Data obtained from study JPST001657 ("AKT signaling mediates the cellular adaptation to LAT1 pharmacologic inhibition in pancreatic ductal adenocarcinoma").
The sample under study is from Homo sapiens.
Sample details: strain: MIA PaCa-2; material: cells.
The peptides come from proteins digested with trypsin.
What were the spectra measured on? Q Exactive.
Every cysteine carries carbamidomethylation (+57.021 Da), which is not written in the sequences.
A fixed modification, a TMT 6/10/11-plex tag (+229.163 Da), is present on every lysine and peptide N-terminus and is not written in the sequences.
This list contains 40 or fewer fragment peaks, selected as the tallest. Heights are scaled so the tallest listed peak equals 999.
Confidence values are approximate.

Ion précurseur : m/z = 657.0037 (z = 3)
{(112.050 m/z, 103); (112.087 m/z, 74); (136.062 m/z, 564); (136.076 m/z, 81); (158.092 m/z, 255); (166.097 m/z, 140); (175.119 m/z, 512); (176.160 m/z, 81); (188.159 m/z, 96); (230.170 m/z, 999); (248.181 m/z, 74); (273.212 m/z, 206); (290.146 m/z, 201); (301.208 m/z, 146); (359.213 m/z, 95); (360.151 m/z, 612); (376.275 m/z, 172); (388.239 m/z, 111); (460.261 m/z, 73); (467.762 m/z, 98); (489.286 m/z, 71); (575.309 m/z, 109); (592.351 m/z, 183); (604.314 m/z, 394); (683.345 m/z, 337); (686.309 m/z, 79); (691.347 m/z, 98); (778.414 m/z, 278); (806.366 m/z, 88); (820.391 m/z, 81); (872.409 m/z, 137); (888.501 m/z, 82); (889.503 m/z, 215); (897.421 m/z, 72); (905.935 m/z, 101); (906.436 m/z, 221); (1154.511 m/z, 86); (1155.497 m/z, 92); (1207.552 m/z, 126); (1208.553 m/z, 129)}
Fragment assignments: 112.087: imm. R-NH3, 230.170: intact tag, 273.212: a1, 301.208: b1, 376.275: y1, 388.239: b2, 467.762: y6 2+, 489.286: b3, 575.309: y8 2+, 592.351: y3, 604.314: b4, 683.345: y10 2+, 691.347: b5, 778.414: y5, 820.391: b6
Peptide: ASTN(deam)SETNRGESEK (confidence 99%)
Elemental formula: C73[13C]8H135N21[15N]2O33
Theoretical neutral mass: 1967.9802 Da
Mass error: +4.6 ppm
Share of listed intensity explained: 44%
Cleavages seen: 10 of 13
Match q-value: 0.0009
Organism: Homo sapiens
Measured neutral mass: 1967.989 Da
Stretches of unproven order: T7-N8, G10-E11, S12-E13